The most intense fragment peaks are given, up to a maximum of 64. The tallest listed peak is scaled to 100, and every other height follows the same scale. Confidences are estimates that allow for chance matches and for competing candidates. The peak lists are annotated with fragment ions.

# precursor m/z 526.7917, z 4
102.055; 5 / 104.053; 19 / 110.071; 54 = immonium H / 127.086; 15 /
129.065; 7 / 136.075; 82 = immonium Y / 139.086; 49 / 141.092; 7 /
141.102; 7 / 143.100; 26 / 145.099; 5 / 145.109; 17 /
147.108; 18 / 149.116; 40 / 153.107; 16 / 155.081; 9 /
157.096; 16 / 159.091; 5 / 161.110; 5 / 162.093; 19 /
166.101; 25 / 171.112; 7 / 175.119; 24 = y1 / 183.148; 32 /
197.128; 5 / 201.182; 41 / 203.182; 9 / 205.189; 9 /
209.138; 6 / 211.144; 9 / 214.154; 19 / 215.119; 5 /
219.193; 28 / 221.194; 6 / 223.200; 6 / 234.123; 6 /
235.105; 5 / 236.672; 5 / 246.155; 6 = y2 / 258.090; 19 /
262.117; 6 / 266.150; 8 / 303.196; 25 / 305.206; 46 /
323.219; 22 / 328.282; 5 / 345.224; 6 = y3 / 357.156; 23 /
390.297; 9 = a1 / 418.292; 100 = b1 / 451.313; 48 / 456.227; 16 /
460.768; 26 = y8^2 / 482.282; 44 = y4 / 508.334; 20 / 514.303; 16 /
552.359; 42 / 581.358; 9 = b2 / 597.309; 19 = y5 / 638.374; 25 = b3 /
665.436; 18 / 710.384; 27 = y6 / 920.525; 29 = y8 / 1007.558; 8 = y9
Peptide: (itraq8)-LYGPTNFSPIIN(deam)HVAR - 99%
Elemental formula: C90[13C]7H150N25[15N]O26
Precursor mass error: -2.0 ppm
Bonds covered: 11 of 15
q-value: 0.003

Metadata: The proteins had been digested by trypsin. Mass spectrometer: Q Exactive.